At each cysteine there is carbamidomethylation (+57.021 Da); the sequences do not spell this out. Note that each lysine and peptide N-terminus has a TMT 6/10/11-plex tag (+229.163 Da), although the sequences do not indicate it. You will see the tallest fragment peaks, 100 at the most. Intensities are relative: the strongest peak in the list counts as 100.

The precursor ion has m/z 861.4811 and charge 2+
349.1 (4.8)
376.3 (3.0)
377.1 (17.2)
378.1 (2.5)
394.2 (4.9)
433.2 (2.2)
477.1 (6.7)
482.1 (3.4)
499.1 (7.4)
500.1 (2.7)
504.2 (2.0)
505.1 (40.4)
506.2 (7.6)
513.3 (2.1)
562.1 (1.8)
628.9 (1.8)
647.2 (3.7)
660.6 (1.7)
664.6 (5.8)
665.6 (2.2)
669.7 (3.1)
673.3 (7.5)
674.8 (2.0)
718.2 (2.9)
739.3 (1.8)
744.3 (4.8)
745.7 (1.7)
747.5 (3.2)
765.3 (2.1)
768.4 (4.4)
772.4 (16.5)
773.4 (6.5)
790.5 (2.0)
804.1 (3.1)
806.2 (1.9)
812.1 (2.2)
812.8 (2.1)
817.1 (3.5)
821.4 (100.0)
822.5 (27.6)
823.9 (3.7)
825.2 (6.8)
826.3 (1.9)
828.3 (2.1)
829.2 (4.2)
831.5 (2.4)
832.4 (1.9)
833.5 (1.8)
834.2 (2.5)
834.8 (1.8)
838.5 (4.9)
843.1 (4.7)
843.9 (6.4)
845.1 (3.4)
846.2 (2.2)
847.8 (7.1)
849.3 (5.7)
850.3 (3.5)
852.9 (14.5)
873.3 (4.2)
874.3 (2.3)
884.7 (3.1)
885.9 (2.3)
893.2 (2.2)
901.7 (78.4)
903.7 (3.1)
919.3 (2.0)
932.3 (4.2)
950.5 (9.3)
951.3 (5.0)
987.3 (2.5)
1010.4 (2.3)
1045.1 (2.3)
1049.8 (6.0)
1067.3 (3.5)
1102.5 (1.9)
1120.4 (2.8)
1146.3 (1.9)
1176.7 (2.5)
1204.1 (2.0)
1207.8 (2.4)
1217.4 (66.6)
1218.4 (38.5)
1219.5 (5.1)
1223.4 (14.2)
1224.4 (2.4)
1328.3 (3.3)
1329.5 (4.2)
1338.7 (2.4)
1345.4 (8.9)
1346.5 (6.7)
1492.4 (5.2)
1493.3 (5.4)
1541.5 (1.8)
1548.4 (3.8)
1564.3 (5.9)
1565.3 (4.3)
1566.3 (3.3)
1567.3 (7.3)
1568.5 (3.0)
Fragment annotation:
* 499.1 = y4
* 821.4 = y7 +PPQ
* 950.5 = y8 +E
* 1120.4 = y10 +AV
* 1217.4 = y11 +P
* 1345.4 = y12 +Q
* 377.1 = b1 +F
* 505.1 = b2 +Q
* 673.3 = b4 +PA
* 772.4 = b5 +V
* 901.7 = b6 +E
* 1223.4 = b9 +PPQ
* 482.1 = y4-NH3
* 932.3 = y8-H2O
* 1102.5 = y10-H2O
* 349.1 = a1
* 477.1 = a2
* 744.3 = a5
* 378.1 = b1 iso1
* 500.1 = y4 iso1
* 506.2 = b2 iso1
* 773.4 = b5 iso1
* 822.5 = y7 iso1
* 951.3 = y8 iso1
* 1218.4 = y11 iso1
* 1224.4 = b9 iso1
* 1346.5 = y12 iso1
Leading candidate: FQPAVEPPQPQVR (confidence 0.99)
Formula: C76[13C]4H125N20[15N]O21 | Mass error: +0.8 ppm | Intensity explained: 67% | Source protein: Hydroxyacylglutathione hydrolase-like protein (Haghl, Q9DB32) | Protein's organism: Mus musculus | Residues the ladder does not order: P7-Q9, P10-R13

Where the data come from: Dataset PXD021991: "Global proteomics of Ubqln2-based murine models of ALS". Organisms in this study: Homo sapiens and Mus musculus. The sample: material: hippocampus; tmt channels: Ubqln2 knockout and wild type littermates mixed; method: TMT10-plex SPS-MS3, Orbitrap Fusion; fraction: 6. Protease used: trypsin. Fragmentation was carried out by CID. Expect fragment mass errors of up to 0.5 m/z.